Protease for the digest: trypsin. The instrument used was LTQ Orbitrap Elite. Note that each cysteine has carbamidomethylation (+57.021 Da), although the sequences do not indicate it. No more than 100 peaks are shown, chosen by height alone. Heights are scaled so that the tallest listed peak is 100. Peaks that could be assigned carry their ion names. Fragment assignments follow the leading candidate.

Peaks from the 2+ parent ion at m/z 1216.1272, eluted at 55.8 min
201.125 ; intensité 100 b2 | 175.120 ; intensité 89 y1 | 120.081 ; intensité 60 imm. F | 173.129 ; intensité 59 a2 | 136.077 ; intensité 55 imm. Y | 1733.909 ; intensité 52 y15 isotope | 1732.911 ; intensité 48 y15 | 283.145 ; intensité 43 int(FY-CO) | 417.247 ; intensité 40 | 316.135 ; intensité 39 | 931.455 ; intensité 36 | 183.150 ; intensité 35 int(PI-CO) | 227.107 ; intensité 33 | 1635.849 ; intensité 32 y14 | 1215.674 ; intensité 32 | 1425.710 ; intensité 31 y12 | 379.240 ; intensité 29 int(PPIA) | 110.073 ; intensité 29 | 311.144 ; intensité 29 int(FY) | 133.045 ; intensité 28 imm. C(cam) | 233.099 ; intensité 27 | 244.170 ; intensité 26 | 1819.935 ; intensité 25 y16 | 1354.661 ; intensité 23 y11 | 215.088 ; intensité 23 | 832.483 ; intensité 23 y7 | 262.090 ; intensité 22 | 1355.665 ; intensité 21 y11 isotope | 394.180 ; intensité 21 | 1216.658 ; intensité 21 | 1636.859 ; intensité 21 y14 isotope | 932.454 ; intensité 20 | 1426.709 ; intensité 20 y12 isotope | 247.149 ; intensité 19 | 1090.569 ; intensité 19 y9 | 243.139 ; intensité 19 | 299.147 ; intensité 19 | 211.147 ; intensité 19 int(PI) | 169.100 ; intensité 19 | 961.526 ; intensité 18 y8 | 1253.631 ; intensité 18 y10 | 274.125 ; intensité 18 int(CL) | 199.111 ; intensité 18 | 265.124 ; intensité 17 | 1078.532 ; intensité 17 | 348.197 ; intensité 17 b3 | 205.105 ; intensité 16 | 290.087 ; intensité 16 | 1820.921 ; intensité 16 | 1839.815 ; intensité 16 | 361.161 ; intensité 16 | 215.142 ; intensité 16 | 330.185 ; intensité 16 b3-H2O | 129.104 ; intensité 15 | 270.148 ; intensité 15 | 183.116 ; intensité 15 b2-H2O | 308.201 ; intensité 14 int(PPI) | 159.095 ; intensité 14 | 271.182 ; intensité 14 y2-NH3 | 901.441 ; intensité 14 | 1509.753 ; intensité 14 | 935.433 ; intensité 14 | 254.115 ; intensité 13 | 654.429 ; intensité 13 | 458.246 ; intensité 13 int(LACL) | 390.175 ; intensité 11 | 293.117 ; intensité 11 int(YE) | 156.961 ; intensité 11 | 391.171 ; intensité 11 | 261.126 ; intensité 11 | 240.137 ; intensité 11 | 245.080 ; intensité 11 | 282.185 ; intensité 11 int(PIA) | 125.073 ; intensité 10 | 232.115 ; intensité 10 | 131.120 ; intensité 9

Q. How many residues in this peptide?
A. Number of residues: 21.

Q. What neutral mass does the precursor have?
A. 2430.240 Da [(m/z − 1.00728) × 2].

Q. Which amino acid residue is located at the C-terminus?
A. R, arginine.

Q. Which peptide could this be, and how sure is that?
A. TVFYTSPPIATYEESLACLLR
Assignment confidence: secure